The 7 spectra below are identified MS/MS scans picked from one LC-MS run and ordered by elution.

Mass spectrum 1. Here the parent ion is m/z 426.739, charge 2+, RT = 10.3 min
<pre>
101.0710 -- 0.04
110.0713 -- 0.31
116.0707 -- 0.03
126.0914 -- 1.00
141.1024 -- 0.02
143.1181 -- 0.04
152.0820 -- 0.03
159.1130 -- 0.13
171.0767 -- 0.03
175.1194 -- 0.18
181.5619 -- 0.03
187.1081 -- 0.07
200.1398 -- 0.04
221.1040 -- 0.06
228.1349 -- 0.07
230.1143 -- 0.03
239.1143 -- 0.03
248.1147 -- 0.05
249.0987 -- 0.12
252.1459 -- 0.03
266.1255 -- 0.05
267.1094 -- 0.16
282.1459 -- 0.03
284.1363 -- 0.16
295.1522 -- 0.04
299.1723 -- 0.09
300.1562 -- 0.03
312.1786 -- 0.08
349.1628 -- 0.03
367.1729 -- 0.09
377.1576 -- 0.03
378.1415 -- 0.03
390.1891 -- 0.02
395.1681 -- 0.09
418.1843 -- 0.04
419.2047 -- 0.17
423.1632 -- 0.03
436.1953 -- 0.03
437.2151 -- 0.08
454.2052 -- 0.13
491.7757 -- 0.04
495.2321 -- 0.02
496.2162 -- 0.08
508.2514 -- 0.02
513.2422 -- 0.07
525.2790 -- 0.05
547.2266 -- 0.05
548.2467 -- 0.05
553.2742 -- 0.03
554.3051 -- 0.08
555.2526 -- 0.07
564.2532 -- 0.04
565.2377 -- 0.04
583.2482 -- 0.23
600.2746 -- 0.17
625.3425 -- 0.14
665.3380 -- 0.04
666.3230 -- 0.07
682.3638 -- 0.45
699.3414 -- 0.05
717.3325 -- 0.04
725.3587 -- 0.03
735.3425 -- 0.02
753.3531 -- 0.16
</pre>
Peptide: K[+42.0106]GAEIHR
Est. probability: 98%
Close rivals: none
Modifications: acetylation on K1
Theoretical neutral mass: 851.4614 Da
Protein: Methionine aminopeptidase 2 (MAP2, P38174)
Protein's organism: Saccharomyces cerevisiae
Ions assigned: 175.1194 y1+ +R; 312.1786 y2+ +H; 554.3051 y4+ +EI; 625.3425 y5+ +A; 682.3638 y6+ +G; 228.1349 b2+ +K[+42.0106]G; 299.1723 b3+ +A; 295.1522 y2-NH3+; 665.3380 y6-NH3+; 282.1459 b3-NH3+; 143.1181 a1+; 200.1398 a2+; 110.0713 H immonium; 126.0914 K(ac)-NH3 immonium

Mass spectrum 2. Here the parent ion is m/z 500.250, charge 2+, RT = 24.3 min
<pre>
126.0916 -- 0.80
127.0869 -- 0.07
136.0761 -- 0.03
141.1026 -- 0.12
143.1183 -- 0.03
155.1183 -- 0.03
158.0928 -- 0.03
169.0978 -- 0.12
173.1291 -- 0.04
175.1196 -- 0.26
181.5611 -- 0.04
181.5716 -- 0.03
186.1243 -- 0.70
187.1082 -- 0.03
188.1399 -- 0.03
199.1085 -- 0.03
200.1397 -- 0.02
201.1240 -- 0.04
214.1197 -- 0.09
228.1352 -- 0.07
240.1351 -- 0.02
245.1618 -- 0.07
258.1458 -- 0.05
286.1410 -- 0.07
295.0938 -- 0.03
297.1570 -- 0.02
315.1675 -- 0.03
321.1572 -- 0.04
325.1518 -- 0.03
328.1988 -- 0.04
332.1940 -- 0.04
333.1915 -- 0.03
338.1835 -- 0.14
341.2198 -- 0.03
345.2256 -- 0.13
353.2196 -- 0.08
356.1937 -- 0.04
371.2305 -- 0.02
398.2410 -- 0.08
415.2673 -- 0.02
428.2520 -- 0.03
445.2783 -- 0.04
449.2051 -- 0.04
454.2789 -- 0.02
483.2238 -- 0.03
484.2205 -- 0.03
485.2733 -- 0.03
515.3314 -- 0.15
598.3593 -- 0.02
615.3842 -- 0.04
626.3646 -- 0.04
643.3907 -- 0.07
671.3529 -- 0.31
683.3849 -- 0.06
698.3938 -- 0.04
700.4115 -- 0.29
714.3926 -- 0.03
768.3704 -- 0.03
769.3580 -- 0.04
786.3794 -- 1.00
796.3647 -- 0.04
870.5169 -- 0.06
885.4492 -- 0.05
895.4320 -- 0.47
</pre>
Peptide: NVDK[+42.0106]YYR
Est. probability: 99%
Close rivals: none
Modifications: acetylation on K4
Theoretical neutral mass: 998.4821 Da
Protein: Choline/ethanolaminephosphotransferase 1 (EPT1, P22140)
Protein's organism: Saccharomyces cerevisiae
Ions assigned: 175.1196 y1+ +R; 338.1835 y2+ +Y; 671.3529 y4+ +K[+42.0106]Y; 786.3794 y5+ +D; 885.4492 y6+ +V; 214.1197 b2+ +NV; 158.0928 y1-NH3+; 321.1572 y2-NH3+; 484.2205 y3-NH3+; 768.3704 y5-H2O+; 769.3580 y5-NH3+; 186.1243 a2+; 258.1458 internal DK[+42.0106]-CO; 286.1410 internal DK[+42.0106]; 449.2051 internal DK[+42.0106]Y; 126.0916 K(ac)-NH3 immonium; 136.0761 Y immonium; 143.1183 K(ac) immonium

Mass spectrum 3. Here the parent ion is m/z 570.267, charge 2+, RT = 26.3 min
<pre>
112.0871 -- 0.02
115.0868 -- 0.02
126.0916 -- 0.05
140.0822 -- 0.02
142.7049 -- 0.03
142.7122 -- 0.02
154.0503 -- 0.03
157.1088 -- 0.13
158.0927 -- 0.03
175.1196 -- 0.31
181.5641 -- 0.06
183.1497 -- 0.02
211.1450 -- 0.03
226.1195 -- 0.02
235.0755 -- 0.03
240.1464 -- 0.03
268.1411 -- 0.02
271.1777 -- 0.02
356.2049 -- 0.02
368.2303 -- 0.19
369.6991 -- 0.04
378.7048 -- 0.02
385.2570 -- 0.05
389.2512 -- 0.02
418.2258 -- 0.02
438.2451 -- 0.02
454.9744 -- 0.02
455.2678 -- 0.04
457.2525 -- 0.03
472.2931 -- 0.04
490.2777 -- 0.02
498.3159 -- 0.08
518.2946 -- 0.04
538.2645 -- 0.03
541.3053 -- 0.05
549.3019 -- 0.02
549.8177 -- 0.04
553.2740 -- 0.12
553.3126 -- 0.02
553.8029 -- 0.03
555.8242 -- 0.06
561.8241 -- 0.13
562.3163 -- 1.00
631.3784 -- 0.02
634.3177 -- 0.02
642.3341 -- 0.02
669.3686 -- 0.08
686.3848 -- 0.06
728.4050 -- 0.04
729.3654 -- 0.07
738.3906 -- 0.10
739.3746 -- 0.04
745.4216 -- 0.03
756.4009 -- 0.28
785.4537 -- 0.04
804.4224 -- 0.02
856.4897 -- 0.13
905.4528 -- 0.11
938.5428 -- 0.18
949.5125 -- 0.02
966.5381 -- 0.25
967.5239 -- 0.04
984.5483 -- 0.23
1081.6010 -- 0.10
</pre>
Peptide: SM[+15.9949]C[+57.0215]NIETLR
Est. probability: 90%
Close rivals: none
Modifications: oxidation on M2 and carbamidomethylation on C3
Theoretical neutral mass: 1138.5111 Da
Protein: Chromatin structure-remodeling complex protein RSC3 (RSC3, Q06639)
Protein's organism: Saccharomyces cerevisiae
Ions assigned: 175.1196 y1+ +R; 389.2512 y3+ +TL; 518.2946 y4+ +E; 631.3784 y5+ +I; 745.4216 y6+ +N; 905.4528 y7+ +C[+57.0215]; 235.0755 b2+ +SM[+15.9949]; 157.1088 y1-H2O+; 158.0927 y1-NH3+; 271.1777 y2-NH3+; 538.2645 prec-CH4SO++; 112.0871 R-NH3 immonium

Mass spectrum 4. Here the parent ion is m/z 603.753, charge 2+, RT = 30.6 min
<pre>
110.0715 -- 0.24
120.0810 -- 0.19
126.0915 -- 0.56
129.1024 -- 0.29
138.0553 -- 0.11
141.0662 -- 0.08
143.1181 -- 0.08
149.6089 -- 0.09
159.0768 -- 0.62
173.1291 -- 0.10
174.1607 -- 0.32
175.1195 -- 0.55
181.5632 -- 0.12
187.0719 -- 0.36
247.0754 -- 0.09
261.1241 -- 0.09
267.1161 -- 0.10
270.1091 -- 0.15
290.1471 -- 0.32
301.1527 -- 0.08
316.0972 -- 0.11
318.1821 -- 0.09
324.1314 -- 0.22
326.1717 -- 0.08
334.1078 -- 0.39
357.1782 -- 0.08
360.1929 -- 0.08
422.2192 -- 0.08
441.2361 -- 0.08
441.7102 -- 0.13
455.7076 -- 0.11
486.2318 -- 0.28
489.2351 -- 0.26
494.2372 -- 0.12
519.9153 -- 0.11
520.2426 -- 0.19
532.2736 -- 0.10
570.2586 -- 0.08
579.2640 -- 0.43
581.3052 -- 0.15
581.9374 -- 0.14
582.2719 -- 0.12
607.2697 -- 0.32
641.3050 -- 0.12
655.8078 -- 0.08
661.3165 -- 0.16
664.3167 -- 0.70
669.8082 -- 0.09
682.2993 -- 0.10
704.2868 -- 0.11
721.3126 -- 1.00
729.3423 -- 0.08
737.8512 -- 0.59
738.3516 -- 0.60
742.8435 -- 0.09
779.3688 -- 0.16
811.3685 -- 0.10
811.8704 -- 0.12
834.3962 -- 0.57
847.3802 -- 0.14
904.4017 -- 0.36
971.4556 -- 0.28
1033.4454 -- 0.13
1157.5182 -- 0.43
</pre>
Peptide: [+42.0106]-MEGGEEEVER
Est. probability: 90%
Close rivals: none
Modifications: acetylation on the N-terminus
Theoretical neutral mass: 1205.4870 Da
Protein: Dipeptidyl aminopeptidase B (DAP2, P18962)
Protein's organism: Saccharomyces cerevisiae
Ions assigned: 175.1195 y1+ +R; 532.2736 y4+ +EVE; 661.3165 y5+ +E; 847.3802 y7+ +GE; 904.4017 y8+ +G; 1033.4454 y9+ +E

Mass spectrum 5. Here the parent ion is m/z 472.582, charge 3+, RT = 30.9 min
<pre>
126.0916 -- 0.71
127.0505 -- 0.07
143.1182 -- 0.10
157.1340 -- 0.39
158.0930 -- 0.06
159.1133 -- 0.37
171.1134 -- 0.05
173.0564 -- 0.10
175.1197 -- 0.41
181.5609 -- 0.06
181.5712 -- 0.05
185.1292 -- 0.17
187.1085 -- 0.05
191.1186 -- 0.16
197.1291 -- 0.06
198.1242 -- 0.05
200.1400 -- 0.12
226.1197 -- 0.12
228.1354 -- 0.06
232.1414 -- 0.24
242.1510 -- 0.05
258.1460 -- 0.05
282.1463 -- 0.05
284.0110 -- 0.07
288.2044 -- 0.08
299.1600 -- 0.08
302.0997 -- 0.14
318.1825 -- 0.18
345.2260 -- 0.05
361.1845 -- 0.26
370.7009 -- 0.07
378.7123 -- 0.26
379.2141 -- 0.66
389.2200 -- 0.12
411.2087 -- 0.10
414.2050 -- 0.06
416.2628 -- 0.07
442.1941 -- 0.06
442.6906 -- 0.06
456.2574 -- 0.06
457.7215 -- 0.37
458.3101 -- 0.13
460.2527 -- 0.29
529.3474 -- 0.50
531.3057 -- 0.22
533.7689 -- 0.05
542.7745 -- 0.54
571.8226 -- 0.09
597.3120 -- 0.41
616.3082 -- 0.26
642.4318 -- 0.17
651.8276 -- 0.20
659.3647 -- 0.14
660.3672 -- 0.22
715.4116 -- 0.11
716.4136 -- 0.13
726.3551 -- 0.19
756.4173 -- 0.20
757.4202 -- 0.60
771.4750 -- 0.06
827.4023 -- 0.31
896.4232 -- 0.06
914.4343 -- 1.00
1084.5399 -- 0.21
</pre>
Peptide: LAFK[+42.0106]STEHVEGR
Est. probability: 99%
Close rivals: none
Modifications: acetylation on K4
Theoretical neutral mass: 1414.7205 Da
Protein: Mitochondrial-processing peptidase subunit alpha (MAS2, P11914)
Protein's organism: Saccharomyces cerevisiae
Ions assigned: 175.1197 y1+ +R; 232.1414 y2+ +G; 361.1845 y3+ +E; 460.2527 y4+ +V; 597.3120 y5+ +H; 299.1600 y5++; 726.3551 y6+ +E; 827.4023 y7+ +T; 414.2050 y7++; 914.4343 y8+ +S; 457.7215 y8++; 1084.5399 y9+ +K[+42.0106]; 542.7745 y9++; 616.3082 y10++ +F; 411.2087 y10+++; 651.8276 y11++ +A; 185.1292 b2+ +LA; 158.0930 y1-NH3+; 896.4232 y8-H2O+; 533.7689 y9-H2O++; 157.1340 a2+; 258.1460 internal K[+42.0106]S; 318.1825 internal FK[+42.0106]; 389.2200 internal AFK[+42.0106]; 126.0916 K(ac)-NH3 immonium; 143.1182 K(ac) immonium

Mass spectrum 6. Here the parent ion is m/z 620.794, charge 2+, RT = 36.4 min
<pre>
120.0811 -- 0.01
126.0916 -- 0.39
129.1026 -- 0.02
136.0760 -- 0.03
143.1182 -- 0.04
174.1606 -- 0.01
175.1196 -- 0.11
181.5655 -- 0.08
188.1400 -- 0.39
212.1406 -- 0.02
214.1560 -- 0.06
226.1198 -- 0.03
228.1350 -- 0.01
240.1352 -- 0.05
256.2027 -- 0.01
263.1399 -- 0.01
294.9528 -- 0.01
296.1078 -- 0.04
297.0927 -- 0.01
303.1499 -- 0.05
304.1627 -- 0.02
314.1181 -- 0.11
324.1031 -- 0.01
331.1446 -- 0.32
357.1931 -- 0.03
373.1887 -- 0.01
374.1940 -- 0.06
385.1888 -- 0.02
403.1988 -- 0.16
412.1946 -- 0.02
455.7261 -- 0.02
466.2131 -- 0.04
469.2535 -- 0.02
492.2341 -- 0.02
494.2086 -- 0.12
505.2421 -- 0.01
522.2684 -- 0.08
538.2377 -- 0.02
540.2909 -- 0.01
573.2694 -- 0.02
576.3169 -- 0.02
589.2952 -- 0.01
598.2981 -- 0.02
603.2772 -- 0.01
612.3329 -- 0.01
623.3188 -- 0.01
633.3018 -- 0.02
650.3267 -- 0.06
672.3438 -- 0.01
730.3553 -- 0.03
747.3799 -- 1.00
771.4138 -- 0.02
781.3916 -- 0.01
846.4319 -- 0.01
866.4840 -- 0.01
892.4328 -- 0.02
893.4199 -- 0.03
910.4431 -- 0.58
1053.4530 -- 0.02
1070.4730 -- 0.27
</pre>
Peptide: K[+42.0106]C[+57.0215]YPQFAER
Est. probability: 99%
Close rivals: none
Modifications: acetylation on K1 and carbamidomethylation on C2
Theoretical neutral mass: 1239.5706 Da
Protein: Ubiquitin carboxyl-terminal hydrolase 6 (UBP6, P43593)
Protein's organism: Saccharomyces cerevisiae
Ions assigned: 175.1196 y1+ +R; 304.1627 y2+ +E; 522.2684 y4+ +FA; 650.3267 y5+ +Q; 747.3799 y6+ +P; 374.1940 y6++; 910.4431 y7+ +Y; 455.7261 y7++; 1070.4730 y8+ +C[+57.0215]; 331.1446 b2+ +K[+42.0106]C[+57.0215]; 494.2086 b3+ +Y; 357.1931 y3-H2O+; 505.2421 y4-NH3+; 633.3018 y5-NH3+; 730.3553 y6-NH3+; 892.4328 y7-H2O+; 893.4199 y7-NH3+; 1053.4530 y8-NH3+; 314.1181 b2-NH3+; 143.1182 a1+; 303.1499 a2+; 466.2131 a3+; 226.1198 internal PQ; 296.1078 internal C[+57.0215]Y-CO; 324.1031 internal C[+57.0215]Y; 373.1887 internal PQF; 573.2694 internal PQFAE; 120.0811 F immonium; 126.0916 K(ac)-NH3 immonium; 136.0760 Y immonium

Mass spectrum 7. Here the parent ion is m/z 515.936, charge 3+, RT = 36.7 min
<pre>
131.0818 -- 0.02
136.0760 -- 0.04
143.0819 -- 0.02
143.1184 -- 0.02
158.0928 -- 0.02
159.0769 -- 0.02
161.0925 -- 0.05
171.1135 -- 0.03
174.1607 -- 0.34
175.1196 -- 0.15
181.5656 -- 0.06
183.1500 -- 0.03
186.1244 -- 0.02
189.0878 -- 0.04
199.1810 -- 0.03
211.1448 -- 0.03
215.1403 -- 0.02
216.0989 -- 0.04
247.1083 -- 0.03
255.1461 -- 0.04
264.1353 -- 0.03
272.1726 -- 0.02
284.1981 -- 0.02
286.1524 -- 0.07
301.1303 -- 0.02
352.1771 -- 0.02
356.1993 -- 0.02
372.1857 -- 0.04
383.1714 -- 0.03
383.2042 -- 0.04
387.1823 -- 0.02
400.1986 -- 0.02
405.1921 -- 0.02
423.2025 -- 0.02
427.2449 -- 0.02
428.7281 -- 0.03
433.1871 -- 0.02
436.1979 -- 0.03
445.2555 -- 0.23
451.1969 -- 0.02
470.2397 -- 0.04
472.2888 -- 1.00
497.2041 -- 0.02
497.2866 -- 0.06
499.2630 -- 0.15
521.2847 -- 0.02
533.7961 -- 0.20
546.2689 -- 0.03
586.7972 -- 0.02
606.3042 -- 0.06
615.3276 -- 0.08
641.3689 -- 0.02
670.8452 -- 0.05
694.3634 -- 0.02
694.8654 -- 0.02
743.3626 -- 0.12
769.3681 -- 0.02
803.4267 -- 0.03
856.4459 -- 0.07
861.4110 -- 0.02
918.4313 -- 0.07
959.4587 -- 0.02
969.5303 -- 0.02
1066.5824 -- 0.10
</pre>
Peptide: TSQYPLLHK[+42.0106]TC[+57.0215]R
Est. probability: 99%
Close rivals: none
Modifications: acetylation on K9 and carbamidomethylation on C11
Theoretical neutral mass: 1544.7769 Da
Protein: Protein SDS24 (SDS24, P38314)
Protein's organism: Saccharomyces cerevisiae
Ions assigned: 175.1196 y1+ +R; 436.1979 y3+ +TC[+57.0215]; 606.3042 y4+ +K[+42.0106]; 743.3626 y5+ +H; 372.1857 y5++; 856.4459 y6+ +L; 428.7281 y6++; 969.5303 y7+ +L; 1066.5824 y8+ +P; 533.7961 y8++; 615.3276 y9++ +Y; 189.0878 b2+ +TS; 803.4267 b7+; 158.0928 y1-NH3+; 670.8452 y10-NH3++; 161.0925 a2+; 136.0760 Y immonium; 143.1184 K(ac) immonium

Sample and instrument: The biological source of the sample is Saccharomyces cerevisiae. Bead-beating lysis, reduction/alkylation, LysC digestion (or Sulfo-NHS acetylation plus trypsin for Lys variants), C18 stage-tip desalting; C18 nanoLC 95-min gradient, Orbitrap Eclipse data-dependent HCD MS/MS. Proteins were subjected to digestion with trypsin. MS/MS on Orbitrap Eclipse, fragmentation by HCD.